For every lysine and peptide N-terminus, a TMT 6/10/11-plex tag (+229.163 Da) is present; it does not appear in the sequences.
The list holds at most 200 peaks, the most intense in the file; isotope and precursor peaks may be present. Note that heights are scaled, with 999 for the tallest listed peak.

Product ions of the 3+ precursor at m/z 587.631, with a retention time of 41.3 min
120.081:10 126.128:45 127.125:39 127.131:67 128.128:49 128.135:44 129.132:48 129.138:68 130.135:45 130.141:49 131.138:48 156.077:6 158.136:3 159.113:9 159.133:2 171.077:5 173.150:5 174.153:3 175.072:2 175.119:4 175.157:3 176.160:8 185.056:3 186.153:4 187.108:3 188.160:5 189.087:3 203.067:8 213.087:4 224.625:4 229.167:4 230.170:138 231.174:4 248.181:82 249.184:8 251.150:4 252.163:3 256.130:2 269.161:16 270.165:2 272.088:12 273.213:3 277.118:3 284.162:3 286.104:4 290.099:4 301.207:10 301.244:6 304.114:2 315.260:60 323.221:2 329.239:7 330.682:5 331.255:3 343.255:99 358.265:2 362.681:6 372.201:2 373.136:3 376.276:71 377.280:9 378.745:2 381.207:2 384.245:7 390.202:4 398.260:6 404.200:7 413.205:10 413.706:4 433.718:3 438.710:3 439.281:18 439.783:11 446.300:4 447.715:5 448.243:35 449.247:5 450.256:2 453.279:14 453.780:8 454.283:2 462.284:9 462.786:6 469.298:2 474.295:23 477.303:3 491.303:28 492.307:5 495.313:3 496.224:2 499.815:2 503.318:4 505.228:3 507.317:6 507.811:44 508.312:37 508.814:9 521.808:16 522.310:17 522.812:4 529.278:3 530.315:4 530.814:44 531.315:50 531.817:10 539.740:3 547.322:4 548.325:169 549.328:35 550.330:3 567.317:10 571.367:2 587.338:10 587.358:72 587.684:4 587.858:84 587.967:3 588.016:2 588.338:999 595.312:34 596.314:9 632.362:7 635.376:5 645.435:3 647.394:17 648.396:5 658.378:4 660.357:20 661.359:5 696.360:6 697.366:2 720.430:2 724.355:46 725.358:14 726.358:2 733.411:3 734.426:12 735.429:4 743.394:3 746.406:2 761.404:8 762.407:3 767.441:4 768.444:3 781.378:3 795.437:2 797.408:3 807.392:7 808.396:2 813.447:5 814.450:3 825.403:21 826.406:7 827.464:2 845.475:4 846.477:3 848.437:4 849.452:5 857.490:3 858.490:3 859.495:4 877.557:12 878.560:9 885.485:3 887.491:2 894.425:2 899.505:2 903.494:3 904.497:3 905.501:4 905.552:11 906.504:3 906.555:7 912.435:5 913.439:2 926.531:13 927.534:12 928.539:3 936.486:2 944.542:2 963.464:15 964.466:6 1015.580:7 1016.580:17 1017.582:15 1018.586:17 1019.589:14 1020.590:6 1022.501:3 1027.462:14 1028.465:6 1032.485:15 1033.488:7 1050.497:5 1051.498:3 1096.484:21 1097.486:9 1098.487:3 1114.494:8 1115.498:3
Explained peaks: 548.325 -> y3, 230.170 -> tag ion, 376.276 -> y1, 129.138 -> reporter ion, 127.131 -> reporter ion, 531.315 -> b3-64, 130.141 -> reporter ion, 128.128 -> reporter ion, 131.138 -> reporter ion, 129.132 -> reporter ion, 724.355 -> b4, 130.135 -> reporter ion, 126.128 -> reporter ion, 128.135 -> reporter ion, 127.125 -> reporter ion, 448.243 -> b2, 549.328 -> y3 M+1, 595.312 -> b3, 491.303 -> y2, 1096.484 -> b8-18, 825.403 -> b5, 660.357 -> b4-64, 647.394 -> y4, 963.464 -> b7-64, 725.358 -> b4 M+1, 1027.462 -> b7, 734.426 -> y5, 272.088 -> internal SDS-18, 301.207 -> b1, 120.081 -> imm. F, 567.317 -> a3, 1097.486 -> b8-18 M+1, 377.280 -> y1 M+1, 596.314 -> b3 M+1, 761.404 -> b5-64, 1114.494 -> b8, 807.392 -> b5-18, 384.245 -> b2-64, 826.406 -> b5 M+1, 1028.465 -> b7 M+1, 696.360 -> a4, 964.466 -> b7-64 M+1, 661.359 -> b4-64 M+1, 912.435 -> b6, 1050.497 -> b8-64, 648.396 -> y4 M+1, 849.452 -> y6, 492.307 -> y2 M+1, 449.247 -> b2 M+1, 848.437 -> b6-64, 231.174 -> tag ion M+1, 290.099 -> internal SDS, 286.104 -> internal TSD-18, 530.315 -> y3-18, 735.429 -> y5 M+1, 550.330 -> y3 M+2, 273.213 -> a1, 1115.498 -> b8 M+1, 762.407 -> b5-64 M+1, 797.408 -> a5, 1051.498 -> b8-64 M+1, 1098.487 -> b8-18 M+2, 808.396 -> b5-18 M+1, 697.366 -> a4 M+1, 894.425 -> b6-18, 304.114 -> internal TSD, 358.265 -> y1-18, 726.358 -> b4 M+2, 936.486 -> y7, 913.439 -> b6 M+1
Top candidate: AM[Oxidation]FETSDSVGDK (confident)
Mods: oxidation on M2
Chemical formula: C69[13C]8H123N15[15N]2O27S
Share of listed intensity explained: 40%
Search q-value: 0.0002
From protein: Probable cytochrome P450 6d5 (Cyp6d5, Q9VFP1)
Taxon: Drosophila melanogaster
Order not fixed by the main ion series: none

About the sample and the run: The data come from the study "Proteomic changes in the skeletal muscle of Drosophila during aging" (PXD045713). The biological material was derived from Drosophila melanogaster. Sample conditions: run type: fraction series; strain: w1118; material: thorax (skeletal muscle), male; mixed conditions: age 1 week and 8 weeks; fraction: 15. Protease: trypsin. The fragmentation method was HCD, and the measurements were made on Orbitrap Fusion.